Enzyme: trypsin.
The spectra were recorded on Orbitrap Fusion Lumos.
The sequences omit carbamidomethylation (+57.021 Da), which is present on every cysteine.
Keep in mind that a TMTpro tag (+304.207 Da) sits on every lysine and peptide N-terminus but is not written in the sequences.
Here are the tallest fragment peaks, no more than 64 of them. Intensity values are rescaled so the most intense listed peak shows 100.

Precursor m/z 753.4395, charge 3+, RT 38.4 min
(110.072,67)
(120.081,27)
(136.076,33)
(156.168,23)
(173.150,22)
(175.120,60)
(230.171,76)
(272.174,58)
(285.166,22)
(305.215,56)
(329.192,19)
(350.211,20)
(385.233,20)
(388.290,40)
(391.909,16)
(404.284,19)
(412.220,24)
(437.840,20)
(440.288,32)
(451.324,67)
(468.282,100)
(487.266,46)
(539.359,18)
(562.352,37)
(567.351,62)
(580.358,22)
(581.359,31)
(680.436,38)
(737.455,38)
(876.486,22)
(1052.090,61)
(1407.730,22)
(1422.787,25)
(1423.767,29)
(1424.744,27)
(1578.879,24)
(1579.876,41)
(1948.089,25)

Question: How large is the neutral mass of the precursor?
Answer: Take the m/z, subtract 1.00728, multiply what remains by 3, and you get 2257.297 Da.

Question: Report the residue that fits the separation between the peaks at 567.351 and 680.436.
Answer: Gap 113.085: leucine or isoleucine (L/I), residue mass 113.084.

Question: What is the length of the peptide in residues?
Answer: Length: 15 residues.

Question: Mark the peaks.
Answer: 175.120 y(1) +R, 487.266 y(4) +PQS, 1422.787 y(10), 1578.879 y(12) +GV, 468.282 b(1) +Y, 567.351 b(2) +V, 680.436 b(3) +I, 737.455 b(4) +G, 440.288 a(1), 539.359 a(2), 120.081 imm(F), 136.076 imm(Y), 305.215 intact tag, 1579.876 y(12)+i

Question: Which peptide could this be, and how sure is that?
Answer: YVIGVGNAFNKPQSR 99%

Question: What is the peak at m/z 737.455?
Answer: The ion b(4) accounts for m/z 737.455: the first 4 residues (YVIG), charge 1+.